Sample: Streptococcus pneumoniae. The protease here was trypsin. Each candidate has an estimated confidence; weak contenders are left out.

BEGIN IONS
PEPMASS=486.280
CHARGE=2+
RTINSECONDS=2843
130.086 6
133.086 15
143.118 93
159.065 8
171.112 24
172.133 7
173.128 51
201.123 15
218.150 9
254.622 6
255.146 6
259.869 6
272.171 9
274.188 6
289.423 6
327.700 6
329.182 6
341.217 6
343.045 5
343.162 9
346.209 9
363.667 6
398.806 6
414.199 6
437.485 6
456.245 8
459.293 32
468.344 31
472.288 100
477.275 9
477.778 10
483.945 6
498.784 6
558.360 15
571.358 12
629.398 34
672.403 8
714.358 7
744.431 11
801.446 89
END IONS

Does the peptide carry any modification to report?
No.

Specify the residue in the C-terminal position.
K, lysine.

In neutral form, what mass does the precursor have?
With 1.00728 as the proton mass, (m/z − 1.00728) × 2 = 970.545 Da.

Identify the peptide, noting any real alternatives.
GLGDAVLQAK [secure]

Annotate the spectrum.
ion	m/z
y1-NH3	130.086
a2	143.118
b2	171.112
y2-NH3	201.123
y2	218.150
y3-NH3	329.182
internal VLQ	341.217
b4	343.162
y3	346.209
b5	414.199
y4	459.293
prec-H2O 2+	477.275
prec-H2O 2+ isotope	477.778
y5	558.360
y6	629.398
y7	744.431
y8	801.446

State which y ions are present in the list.
y2, y3, y4, y5, y6, y7 and y8.

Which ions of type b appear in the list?
b2, b4 and b5.

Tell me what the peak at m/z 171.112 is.
It is b2 at m/z 171.112: the first 2 residues (GL), charge 1+.

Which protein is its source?
UTP--glucose-1-phosphate uridylyltransferase (cap3C, Q54800), residues 108 to 117 (shared; other genes: 2).